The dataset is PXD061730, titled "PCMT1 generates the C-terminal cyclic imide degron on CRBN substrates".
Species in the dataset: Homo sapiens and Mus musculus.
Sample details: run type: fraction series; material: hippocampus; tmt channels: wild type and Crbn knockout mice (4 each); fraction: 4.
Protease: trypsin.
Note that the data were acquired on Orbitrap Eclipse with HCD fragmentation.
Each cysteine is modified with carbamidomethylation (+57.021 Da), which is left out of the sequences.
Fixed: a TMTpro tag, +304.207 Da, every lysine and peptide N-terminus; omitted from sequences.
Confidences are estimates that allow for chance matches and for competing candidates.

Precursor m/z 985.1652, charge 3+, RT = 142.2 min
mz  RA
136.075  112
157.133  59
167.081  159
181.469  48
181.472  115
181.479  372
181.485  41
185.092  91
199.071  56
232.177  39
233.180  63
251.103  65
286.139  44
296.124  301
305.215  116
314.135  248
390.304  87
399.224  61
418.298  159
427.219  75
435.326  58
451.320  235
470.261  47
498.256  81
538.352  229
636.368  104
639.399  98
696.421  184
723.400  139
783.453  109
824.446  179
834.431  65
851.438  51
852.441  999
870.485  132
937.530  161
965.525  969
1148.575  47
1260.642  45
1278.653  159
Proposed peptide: LW[Dioxidation]SEIPSEIAIDDYDSSGTSK - probable, 90%
Chemical formula: C117[13C]14H203N25[15N]4O47
Share of listed intensity explained: 83%
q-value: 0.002
Protein match: Inositol 1,4,5-trisphosphate-gated calcium channel ITPR1 (Itpr1, P11881)
Protein positions: 806-826
Taxon: Mus musculus
Precursor neutral mass: 2952.474 Da
Peak annotations: 136.075 immonium Y, 167.081 int. PS-H2O, 185.092 int. PS, 296.124 int. PSE-H2O, 305.215 cleaved tag, 314.135 int. PSE, 390.304 a1, 418.298 b1, 427.219 int. SEIP, 451.320 y1, 498.256 int. PSEIA, 538.352 y2, 636.368 b2, 639.399 y3, 696.421 y4, 723.400 b3, 783.453 y5, 824.446 a4, 834.431 b4-H2O, 852.441 b4, 870.485 y6, 937.530 a5, 965.525 b5, 1148.575 y8, 1260.642 b8-H2O, 1278.653 b8